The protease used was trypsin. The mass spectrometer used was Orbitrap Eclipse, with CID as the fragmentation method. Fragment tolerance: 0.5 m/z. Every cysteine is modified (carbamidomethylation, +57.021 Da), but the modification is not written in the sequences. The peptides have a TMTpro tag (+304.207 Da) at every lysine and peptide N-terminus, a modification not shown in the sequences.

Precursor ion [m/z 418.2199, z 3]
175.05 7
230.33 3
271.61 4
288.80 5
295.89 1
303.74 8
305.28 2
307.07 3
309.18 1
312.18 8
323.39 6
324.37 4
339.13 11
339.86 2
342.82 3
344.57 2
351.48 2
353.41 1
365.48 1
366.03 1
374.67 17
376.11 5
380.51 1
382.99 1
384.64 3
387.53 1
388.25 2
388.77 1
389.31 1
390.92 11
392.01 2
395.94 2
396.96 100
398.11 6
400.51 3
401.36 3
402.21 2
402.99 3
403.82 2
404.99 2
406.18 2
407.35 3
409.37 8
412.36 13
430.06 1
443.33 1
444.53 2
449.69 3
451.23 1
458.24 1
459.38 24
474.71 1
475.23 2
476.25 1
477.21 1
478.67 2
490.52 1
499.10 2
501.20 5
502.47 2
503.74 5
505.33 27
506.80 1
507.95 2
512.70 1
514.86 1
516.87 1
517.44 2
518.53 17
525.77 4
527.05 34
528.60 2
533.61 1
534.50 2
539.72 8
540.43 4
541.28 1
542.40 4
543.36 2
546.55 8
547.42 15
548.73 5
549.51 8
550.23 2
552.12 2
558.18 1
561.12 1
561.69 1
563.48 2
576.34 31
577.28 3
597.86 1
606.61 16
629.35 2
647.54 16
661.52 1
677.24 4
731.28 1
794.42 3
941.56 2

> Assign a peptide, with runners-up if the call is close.
AEAATGEGSR
Match probability: 90%

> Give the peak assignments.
{"y1": 175.05, "y6 2+": 303.74, "y7 2+": 339.13, "y8 2+ or b5 2+": 374.67, "parent-H2O 3+": 412.36, "b2 or y5": 505.33, "b3": 576.34, "b3 M+1": 577.28, "b4": 647.54, "y7": 677.24}